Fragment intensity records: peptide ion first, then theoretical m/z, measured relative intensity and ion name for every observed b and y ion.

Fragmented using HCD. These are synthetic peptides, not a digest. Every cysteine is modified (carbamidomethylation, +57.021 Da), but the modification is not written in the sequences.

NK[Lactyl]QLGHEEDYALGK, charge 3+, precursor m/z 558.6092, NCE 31
147.113	44	y1
204.134	87	y2
276.163	2	y5++
315.166	100	b2
317.218	26	y3
375.698	1	b6++
388.255	20	y4
440.220	3	b7++
443.225	24	b3
531.249	30	y9++
551.319	14	y5
559.759	49	y10++
562.254	13	b9++
616.301	48	y11++
666.346	3	y6
680.331	16	y12++
735.847	2	b12++
764.357	20	b13++
780.389	12	y13++
795.388	16	y7
924.431	23	y8
1061.490	6	y9
1118.511	9	y10
1123.501	4	b9
1231.595	1	y11
1286.565	1	b10
1357.602	4	b11

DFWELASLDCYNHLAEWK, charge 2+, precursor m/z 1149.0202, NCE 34
147.113	30	y1
263.103	44	b2
333.192	58	y2
449.182	100	b3
462.235	11	y3
533.272	36	y4
578.225	95	b4
646.356	25	y5
691.309	21	b5
762.346	12	b6
768.351	5	y12++
783.415	33	y6
849.378	5	b7
897.458	13	y7
1060.521	13	y8
1220.552	25	y9
1335.579	32	y10
1448.663	15	y11
1535.695	37	y12
1606.732	35	y13
1719.816	14	y14
1848.859	7	y15

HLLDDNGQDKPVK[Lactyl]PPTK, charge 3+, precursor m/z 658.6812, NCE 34
147.113	22	y1
251.150	47	b2
345.213	10	y3
364.234	7	b3
419.755	8	y7++
442.266	100	y4
479.261	9	b4
594.288	18	b5
642.382	16	y5
765.353	8	b7
838.503	55	y7
862.447	28	y15++
893.411	14	b8
1008.438	12	b9
1081.625	9	y9